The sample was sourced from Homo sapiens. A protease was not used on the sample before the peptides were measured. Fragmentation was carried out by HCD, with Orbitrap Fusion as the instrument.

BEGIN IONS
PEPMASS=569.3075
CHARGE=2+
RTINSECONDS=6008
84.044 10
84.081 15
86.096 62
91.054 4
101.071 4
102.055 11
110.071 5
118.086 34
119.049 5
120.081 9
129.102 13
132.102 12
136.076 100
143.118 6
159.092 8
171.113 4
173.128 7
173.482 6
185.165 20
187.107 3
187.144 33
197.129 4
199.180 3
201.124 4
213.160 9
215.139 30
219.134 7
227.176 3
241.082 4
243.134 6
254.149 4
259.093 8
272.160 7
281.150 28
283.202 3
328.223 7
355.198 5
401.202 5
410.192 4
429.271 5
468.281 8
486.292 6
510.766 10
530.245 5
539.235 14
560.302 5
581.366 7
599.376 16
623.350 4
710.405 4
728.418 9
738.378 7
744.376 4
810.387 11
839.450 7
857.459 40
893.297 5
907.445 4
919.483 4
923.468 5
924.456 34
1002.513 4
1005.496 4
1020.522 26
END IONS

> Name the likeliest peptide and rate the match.
TLITGLEEYV 0.99

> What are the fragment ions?
m/z 118.086: y(1)+
m/z 281.150: y(2)+
m/z 410.192: y(3)+
m/z 539.235: y(4)+
m/z 810.387: y(7)+
m/z 923.468: y(8)+
m/z 215.139: b(2)+
m/z 328.223: b(3)+
m/z 429.271: b(4)+
m/z 486.292: b(5)+
m/z 599.376: b(6)+
m/z 728.418: b(7)+
m/z 857.459: b(8)+
m/z 1020.522: b(9)+
m/z 197.129: b(2)-H2O+
m/z 468.281: b(5)-H2O+
m/z 581.366: b(6)-H2O+
m/z 710.405: b(7)-H2O+
m/z 839.450: b(8)-H2O+
m/z 1002.513: b(9)-H2O+
m/z 187.144: a(2)+
m/z 560.302: p-H2O++
m/z 143.118: internal-GL-CO
m/z 171.113: internal-GL
m/z 199.180: internal-LI-CO
m/z 227.176: internal-LI
m/z 241.082: internal-EE-H2O
m/z 243.134: internal-LE
m/z 254.149: internal-ITG-H2O
m/z 259.093: internal-EE
m/z 272.160: internal-ITG
m/z 401.202: internal-TGLE
m/z 84.044: imm E-H2O
m/z 86.096: imm L/I
m/z 102.055: imm E
m/z 136.076: imm Y

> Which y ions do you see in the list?
y1, y2, y3, y4, y7 and y8.

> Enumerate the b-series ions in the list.
b2, b3, b4, b5, b6, b7, b8 and b9.

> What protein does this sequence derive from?
Large proline-rich protein BAG6 (BAG6, P46379), residues 810 to 819.